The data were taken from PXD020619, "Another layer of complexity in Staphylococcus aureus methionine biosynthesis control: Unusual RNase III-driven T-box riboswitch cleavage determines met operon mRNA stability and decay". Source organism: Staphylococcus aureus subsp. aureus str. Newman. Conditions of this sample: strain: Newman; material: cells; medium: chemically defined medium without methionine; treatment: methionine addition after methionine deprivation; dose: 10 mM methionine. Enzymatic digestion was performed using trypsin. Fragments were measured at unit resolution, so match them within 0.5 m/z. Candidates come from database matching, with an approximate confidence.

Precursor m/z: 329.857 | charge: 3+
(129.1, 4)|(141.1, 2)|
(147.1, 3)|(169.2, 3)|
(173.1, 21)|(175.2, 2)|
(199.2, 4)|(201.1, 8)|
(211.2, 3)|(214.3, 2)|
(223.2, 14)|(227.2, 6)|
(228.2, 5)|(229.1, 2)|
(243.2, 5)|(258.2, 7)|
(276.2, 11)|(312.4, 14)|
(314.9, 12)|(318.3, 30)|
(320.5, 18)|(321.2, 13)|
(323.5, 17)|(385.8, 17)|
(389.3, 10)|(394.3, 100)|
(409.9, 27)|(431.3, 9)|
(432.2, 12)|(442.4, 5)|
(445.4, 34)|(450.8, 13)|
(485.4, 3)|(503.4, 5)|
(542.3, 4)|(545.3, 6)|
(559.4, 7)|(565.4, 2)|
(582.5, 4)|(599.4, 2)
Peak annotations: 147.1: y1; 276.2: y2; 389.3: y3; 503.4: y4; 394.3: y6(2+); 450.8: y7(2+); 201.1: b2; 599.4: b5; 258.2: y2-18; 173.1: a2
Interpretation: SLRQNLEK (prob. 0.99)
Intensity explained: 39%
Cleavages seen: 6 of 7
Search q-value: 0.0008
Source protein: Amidophosphoribosyltransferase (purF, P65831)
Position in protein: 120-127
Taxon: Staphylococcus aureus
Measured neutral mass: 986.549 Da
Residues the ladder does not order: R3-Q4